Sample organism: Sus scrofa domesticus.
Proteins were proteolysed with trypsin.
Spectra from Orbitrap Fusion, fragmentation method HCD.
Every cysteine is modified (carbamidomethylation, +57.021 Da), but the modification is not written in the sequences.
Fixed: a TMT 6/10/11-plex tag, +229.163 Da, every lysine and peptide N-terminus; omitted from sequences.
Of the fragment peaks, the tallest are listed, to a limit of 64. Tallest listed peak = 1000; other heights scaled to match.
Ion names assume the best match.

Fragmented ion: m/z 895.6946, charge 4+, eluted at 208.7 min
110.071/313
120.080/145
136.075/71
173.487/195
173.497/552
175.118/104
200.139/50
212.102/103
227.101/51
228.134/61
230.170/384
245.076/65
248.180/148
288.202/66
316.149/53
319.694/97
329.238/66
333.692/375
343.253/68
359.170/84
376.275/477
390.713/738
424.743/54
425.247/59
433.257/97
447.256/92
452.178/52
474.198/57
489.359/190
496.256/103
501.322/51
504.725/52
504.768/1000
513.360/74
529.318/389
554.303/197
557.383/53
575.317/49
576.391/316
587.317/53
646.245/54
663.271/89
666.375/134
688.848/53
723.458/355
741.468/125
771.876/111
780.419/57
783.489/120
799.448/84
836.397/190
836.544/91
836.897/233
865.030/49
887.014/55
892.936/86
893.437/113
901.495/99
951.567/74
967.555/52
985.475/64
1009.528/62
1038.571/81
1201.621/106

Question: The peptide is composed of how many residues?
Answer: 27 residues long.

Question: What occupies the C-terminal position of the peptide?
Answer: K, that is, lysine.

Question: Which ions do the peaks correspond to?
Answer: 376.275 y(1)+, 489.359 y(2)+, 576.391 y(3)+, 723.458 y(4)+, 836.544 y(5)+, 951.567 y(6)+, 513.360 b(3)+, 741.468 b(5)+, 901.495 b(6)+, 1201.621 b(8)+, 771.876 b(11)++, 836.397 b(12)++, 892.936 b(13)++, 985.475 b(15)++, 575.317 y(8)-NH3++, 316.149 internal-SDI, 110.071 immonium H, 120.080 immonium F, 136.075 immonium Y, 230.170 cleaved tag, 836.897 b(12)++ M+1, 893.437 b(13)++ M+1

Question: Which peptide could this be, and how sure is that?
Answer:
#1 ALVLDCHYPEDEIGQEDEAQSDIFSIK - 0.99